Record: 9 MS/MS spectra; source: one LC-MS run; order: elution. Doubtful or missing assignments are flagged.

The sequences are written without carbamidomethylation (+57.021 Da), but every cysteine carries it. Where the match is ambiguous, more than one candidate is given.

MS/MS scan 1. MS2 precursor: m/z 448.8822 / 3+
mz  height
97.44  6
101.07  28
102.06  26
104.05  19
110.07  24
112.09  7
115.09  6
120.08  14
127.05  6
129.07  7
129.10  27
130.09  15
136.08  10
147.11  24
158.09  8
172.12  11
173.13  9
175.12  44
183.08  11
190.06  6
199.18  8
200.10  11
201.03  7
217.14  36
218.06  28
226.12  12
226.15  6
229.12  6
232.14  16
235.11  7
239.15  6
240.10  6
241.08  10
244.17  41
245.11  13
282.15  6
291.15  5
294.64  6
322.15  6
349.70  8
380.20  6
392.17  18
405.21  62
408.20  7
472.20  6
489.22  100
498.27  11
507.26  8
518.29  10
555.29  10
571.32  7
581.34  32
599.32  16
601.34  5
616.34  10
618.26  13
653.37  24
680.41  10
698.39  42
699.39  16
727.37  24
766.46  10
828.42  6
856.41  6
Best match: (+26)-VRDTTQEPCGR (0.70)
Observed mass: 1343.625 Da
Fragment annotation:
y1 175.12
y2 232.14
y3 392.17
y4 489.22
y5 618.26
b4 498.27
b5 599.32
b6 727.37
b7 856.41
y1-NH3 158.09
y4-NH3 472.20
b5-H2O++ 291.15
a5 571.32
a7 828.42
immonium Q 101.07
immonium E 102.06
immonium R-NH3 112.09

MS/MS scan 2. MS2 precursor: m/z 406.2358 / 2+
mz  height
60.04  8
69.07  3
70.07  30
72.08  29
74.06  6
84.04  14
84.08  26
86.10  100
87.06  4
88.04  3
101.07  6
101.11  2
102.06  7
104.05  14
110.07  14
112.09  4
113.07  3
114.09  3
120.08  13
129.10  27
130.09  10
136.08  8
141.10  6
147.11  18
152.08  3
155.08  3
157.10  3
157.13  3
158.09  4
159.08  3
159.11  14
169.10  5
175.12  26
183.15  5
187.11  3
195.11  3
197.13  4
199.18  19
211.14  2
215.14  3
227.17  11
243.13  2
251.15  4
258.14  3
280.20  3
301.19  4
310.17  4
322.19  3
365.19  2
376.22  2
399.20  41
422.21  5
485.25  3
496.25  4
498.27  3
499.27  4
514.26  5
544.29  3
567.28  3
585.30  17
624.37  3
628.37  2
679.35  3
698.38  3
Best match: IIAPP(ox)ER (0.35); IIAP(ox)PER (0.30)
Observed mass: 810.457 Da
Fragment annotation for the first candidate:
y1 175.12
y4 514.26
y5 585.30
y6 698.38
b2 227.17
y1-NH3 158.09
y3-H2O 399.20
y4-H2O 496.25
y5-H2O 567.28
b3-H2O 280.20
a2 199.18
int. AP-CO 141.10
int. AP 169.10
immonium P 70.07
immonium E-H2O 84.04
immonium L/I 86.10
immonium E 102.06
immonium R-NH3 112.09

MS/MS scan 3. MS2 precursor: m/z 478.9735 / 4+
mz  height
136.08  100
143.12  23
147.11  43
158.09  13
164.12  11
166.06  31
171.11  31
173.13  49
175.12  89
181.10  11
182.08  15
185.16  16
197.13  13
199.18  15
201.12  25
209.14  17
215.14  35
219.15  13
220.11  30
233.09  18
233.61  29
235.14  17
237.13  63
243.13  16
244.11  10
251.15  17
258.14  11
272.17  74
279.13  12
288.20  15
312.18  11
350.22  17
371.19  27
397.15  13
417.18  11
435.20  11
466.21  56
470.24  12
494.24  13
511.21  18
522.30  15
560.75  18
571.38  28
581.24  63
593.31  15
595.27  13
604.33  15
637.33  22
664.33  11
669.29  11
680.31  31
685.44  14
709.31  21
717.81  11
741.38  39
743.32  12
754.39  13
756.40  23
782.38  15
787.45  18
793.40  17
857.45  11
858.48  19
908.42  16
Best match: VHLENMGSHDIVDGN(-nh3)HR (0.75)
Observed mass: 1911.865 Da
Fragment annotation:
y1 175.12
y2 312.18
y4 466.21
y4++ 233.61
y5 581.24
y6 680.31
y7 793.40
y8 908.42
y11++ 595.27
y13++ 717.81
b2 237.13
b3 350.22
b5 593.31
b10++ 560.75
y1-NH3 158.09
y13-NH3++ 709.31
a2 209.14
int. GSHD 397.15
int. HLEN 494.24

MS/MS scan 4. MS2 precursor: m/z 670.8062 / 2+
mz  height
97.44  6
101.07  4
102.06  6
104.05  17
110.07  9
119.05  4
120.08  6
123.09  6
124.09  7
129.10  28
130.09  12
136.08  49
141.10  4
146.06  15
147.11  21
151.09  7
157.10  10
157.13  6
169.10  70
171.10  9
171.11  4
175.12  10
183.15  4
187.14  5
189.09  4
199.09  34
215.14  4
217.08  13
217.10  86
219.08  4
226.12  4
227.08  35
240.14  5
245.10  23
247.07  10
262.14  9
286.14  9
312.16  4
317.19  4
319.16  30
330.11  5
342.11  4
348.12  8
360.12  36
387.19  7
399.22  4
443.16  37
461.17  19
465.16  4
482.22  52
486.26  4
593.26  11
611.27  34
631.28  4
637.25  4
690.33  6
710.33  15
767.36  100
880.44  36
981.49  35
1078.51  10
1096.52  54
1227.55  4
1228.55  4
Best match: (ac)-AMDTLGVEYGDK (0.85)
Monoisotopic mass: 1339.5966 Da; Precursor error: +0.9 ppm; Matched intensity: 79%; Bonds covered: 11 of 11; Species: Mus musculus; Observed mass: 1339.598 Da
Fragment annotation:
y1 147.11
y2 262.14
y3 319.16
y4 482.22
y5 611.27
y6 710.33
y7 767.36
y8 880.44
y9 981.49
y10 1096.52
y11 1227.55
b2 245.10
b3 360.12
b4 461.17
b6 631.28
y1-H2O 129.10
y1-NH3 130.09
y5-H2O 593.26
y10-H2O 1078.51
b2-H2O 227.08
b3-H2O 342.11
b4-H2O 443.16
a2 217.10
int. GV 157.10
int. LG 171.11
int. TL-CO 187.14
int. DT-CO 189.09
int. TL 215.14
int. DT 217.08
int. MD-CO 219.08
int. MD 247.07
int. GVE 286.14
int. MDT-H2O 330.11
int. MDT 348.12
int. DTLG 387.19
int. LGVE 399.22
int. EYGD 465.16
immonium E 102.06
immonium M 104.05
immonium Y 136.08
y11 isotope 1228.55

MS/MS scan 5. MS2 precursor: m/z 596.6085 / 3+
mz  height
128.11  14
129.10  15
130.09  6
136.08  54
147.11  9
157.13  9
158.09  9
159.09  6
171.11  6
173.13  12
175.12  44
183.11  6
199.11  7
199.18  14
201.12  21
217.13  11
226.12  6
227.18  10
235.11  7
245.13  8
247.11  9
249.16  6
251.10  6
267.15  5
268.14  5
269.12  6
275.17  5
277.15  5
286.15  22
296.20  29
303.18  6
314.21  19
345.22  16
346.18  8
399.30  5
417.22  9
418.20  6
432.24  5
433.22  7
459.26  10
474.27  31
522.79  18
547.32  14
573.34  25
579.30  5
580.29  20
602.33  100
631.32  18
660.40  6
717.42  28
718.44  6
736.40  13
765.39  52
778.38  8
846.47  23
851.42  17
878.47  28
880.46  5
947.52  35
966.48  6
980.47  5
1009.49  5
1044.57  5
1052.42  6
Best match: NKDQ(deam)GTYEDYVEGLR (0.55); N(deam)KDQGTYEDYVEGLR (0.35)
Species: Mus musculus; Observed mass: 1786.804 Da
Fragment annotation for the first candidate:
y1 175.12
y3 345.22
y4 474.27
y5 573.34
y6 736.40
y7 851.42
y8 980.47
b9 1052.42
y1-NH3 158.09
b2-NH3 226.12
b4-H2O++ 235.11
immonium Y 136.08

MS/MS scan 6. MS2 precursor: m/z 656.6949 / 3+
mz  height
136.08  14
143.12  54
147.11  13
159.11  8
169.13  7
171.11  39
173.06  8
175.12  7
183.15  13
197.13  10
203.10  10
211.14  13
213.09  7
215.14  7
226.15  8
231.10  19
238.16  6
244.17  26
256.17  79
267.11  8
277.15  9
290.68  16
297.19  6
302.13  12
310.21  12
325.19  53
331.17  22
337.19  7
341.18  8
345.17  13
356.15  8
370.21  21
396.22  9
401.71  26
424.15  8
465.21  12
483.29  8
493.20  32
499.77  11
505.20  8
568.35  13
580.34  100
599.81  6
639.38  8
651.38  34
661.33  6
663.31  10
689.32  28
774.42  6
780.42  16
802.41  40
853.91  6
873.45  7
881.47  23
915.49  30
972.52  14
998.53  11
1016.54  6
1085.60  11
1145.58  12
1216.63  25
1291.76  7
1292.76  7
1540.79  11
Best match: no peptide assigned
Observed mass: 1967.063 Da

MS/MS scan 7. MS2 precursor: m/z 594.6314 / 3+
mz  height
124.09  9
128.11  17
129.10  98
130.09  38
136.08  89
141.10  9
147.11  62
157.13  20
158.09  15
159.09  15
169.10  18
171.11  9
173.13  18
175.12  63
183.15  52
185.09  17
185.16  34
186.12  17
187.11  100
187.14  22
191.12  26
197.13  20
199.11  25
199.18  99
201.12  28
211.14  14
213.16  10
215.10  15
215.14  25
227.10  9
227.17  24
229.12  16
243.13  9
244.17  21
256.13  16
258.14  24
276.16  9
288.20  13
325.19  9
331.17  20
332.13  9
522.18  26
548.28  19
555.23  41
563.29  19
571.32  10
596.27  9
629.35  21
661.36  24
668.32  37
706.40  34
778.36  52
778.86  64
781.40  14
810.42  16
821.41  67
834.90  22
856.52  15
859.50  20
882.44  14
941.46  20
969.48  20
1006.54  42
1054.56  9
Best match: ILSSD(-h2o)DYGKDLTSVMR (0.10); ILSSDD(-h2o)YGKDLTSVMR (0.10); ILSS(-h2o)DDYGKDLTSVMR (0.10); ILS(-h2o)SDDYGKDLTSVMR (0.10)
Observed mass: 1780.872 Da
Fragment annotation for the first candidate:
y1 175.12
y6 706.40
y7 821.41
y9 1006.54
y14++ 778.36
y15++ 834.90
b2 227.17
y1-NH3 158.09
a2 199.18
immonium Y 136.08
y14++ isotope 778.86

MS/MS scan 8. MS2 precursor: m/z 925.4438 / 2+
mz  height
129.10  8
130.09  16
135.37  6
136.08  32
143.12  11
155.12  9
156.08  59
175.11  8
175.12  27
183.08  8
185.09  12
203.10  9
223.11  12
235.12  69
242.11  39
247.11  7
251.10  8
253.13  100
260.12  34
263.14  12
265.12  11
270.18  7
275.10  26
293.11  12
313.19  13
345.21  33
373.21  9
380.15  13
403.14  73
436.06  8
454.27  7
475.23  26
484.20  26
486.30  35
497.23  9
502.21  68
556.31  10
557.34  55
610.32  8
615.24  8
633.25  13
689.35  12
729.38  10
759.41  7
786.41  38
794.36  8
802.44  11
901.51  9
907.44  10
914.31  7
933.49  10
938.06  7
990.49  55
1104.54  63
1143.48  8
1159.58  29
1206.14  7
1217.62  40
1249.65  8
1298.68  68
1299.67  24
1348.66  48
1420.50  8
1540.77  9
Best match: (ac)-ASSDVMLNGFGGDAPTLR (0.75)
Observed mass: 1848.873 Da
Fragment annotation:
y1 175.12
y4 486.30
y5 557.34
y7 729.38
y8 786.41
y10 990.49
y11 1104.54
y12 1217.62
y13 1348.66
b4 403.14
b5 502.21
b6 633.25
b2-H2O 183.08
b5-H2O 484.20
b6-H2O 615.24
a3 260.12

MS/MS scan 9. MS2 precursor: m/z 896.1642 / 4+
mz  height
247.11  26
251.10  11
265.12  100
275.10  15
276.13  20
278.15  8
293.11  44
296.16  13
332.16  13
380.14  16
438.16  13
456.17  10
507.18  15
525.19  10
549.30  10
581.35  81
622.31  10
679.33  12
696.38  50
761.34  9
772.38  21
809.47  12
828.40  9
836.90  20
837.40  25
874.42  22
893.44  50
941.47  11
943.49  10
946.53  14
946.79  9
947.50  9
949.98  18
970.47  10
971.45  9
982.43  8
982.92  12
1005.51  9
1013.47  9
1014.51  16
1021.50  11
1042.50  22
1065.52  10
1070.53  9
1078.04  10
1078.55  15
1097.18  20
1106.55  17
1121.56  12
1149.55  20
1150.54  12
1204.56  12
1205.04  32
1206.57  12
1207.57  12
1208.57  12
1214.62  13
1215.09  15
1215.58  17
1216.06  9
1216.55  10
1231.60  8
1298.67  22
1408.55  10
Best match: EYYSEADASHCIQQ(deam)ILEAVLHCHQMGVVHR (0.80); EYYSEADASHCIQ(deam)QILEAVLHCHQMGVVHR (0.05)
Observed mass: 3580.628 Da
Fragment annotation for the first candidate:
y13++ 772.38
y14++ 836.90
y15++ 893.44
y16++ 949.98
y17++ 1014.51
y18++ 1078.55
y20++ 1215.09
y28+++ 1097.18
b2 293.11
b3 456.17
y14-NH3++ 828.40
y16-NH3++ 941.47
y17-H2O++ 1005.51
y20-NH3++ 1206.57
b2-H2O 275.10
b3-H2O 438.16
b4-H2O 525.19
b12-H2O 1408.55
a2 265.12
int. YSE 380.14
y14++ isotope 837.40

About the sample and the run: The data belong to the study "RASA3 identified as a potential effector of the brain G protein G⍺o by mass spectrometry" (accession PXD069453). organism=Mus musculus. Whole brain lysate pretreated with GDP or GTPγS; anti-Gαo or control IgG crosslinked-bead IP; short SDS-PAGE gel plug, in-gel trypsin digestion; nanoACQUITY UPLC C18, Q Exactive Plus DDA HCD. Conditions of this sample: material: whole brain lysate immunoprecipitate; treatment: anti-Gαo IP, GTPγS; dose: 100 µM nucleotide; extract: gel plug in-gel tryptic digest. Digestion was done with trypsin. Instrument: Q Exactive Plus; fragmentation: HCD.